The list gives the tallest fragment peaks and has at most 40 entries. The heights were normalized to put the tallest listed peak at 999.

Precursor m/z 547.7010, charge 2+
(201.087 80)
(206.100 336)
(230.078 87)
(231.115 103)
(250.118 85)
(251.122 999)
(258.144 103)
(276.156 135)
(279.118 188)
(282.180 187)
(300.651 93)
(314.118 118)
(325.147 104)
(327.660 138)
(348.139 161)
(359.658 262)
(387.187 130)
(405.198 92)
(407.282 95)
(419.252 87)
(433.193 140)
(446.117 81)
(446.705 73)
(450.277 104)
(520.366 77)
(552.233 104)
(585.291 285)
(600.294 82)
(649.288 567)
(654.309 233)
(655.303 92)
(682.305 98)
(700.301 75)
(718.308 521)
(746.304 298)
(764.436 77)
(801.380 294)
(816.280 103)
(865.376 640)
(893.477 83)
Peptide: MFS[+79.9663]PM[+15.9949]EEK - high, 99%
Mods: phosphorylation on S3 and oxidation on M5
Chemical formula: C43H68N9O18PS2
Calculated mass: 1093.3861 Da
Error: +1.2 ppm
Bond coverage: 5 of 7
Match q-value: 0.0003
Order taken from the database: M1-F2, E7-K8
Marked peaks:
(201.087 80) n/a
(206.100 336) n/a
(230.078 87) n/a
(231.115 103) n/a
(250.118 85) n/a
(251.122 999) a2
(258.144 103) y2-H2O
(276.156 135) y2
(279.118 188) b2
(282.180 187) n/a
(300.651 93) n/a
(314.118 118) n/a
(325.147 104) y5++
(327.660 138) n/a
(348.139 161) b3-H3PO4
(359.658 262) y6-H3PO4++
(387.187 130) y3-H2O
(405.198 92) y3
(407.282 95) n/a
(419.252 87) n/a
(433.193 140) y7-H3PO4++
(446.117 81) b3
(446.705 73) n/a
(450.277 104) n/a
(520.366 77) n/a
(552.233 104) y4
(585.291 285) y5-CH4SO
(600.294 82) n/a
(649.288 567) y5
(654.309 233) n/a
(655.303 92) n/a
(682.305 98) n/a
(700.301 75) n/a
(718.308 521) y6-H3PO4
(746.304 298) n/a
(764.436 77) n/a
(801.380 294) n/a
(816.280 103) y6
(865.376 640) y7-H3PO4
(893.477 83) n/a

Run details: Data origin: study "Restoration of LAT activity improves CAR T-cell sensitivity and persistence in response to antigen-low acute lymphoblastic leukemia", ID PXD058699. The specimen is from Homo sapiens. Experimental condition: strain: Jurkat (CD22BBz CAR clone) co-incubated with NALM6; material: cells; time: 15 min co-incubation; extract: phosphopeptides (TiO2 and Fe-NTA enrichment); fraction: high pH fraction 6. The sample was digested using trypsin. Mass spectrometer Q Exactive HF-X, fragmentation HCD.